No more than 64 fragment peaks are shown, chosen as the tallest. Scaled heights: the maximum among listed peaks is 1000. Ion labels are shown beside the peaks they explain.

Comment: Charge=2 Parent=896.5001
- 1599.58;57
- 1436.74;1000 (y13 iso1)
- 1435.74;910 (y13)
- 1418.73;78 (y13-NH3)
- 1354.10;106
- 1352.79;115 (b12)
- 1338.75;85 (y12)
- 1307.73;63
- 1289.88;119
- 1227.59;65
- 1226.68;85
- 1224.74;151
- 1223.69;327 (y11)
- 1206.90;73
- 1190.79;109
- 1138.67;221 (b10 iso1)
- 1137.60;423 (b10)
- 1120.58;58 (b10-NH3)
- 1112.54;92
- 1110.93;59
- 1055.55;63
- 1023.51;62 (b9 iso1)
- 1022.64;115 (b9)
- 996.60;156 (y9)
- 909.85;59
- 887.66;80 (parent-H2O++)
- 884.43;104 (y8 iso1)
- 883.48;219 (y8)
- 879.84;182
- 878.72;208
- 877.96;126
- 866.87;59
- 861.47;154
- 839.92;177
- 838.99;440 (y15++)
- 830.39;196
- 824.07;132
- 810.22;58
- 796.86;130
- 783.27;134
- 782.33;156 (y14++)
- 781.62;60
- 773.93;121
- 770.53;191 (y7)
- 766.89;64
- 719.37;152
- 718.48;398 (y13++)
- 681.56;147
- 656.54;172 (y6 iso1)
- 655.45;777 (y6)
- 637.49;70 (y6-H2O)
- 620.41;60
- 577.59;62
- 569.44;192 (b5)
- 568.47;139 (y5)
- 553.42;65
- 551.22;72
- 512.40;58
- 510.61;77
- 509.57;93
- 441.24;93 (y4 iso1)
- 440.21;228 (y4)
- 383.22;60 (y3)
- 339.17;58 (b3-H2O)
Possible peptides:
* DIKPDNLLLDSKGHVK - confident
PTMs: none
Monoisotopic mass: 1790.9890 Da
Share of listed intensity explained: 65%
Backbone bonds with an ion: 12 of 15
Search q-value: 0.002
Species: Mus musculus

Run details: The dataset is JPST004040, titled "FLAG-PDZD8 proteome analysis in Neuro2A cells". Material from Mus musculus was analysed. The sample: strain: Neuro2A; material: cells; extract: anti-FLAG immunoprecipitate, SDS-PAGE gel. Enzyme used for proteolysis: trypsin. MS instrument: LTQ Orbitrap | fragmentation: CID. The fragment scans are low resolution (about ±0.5 m/z).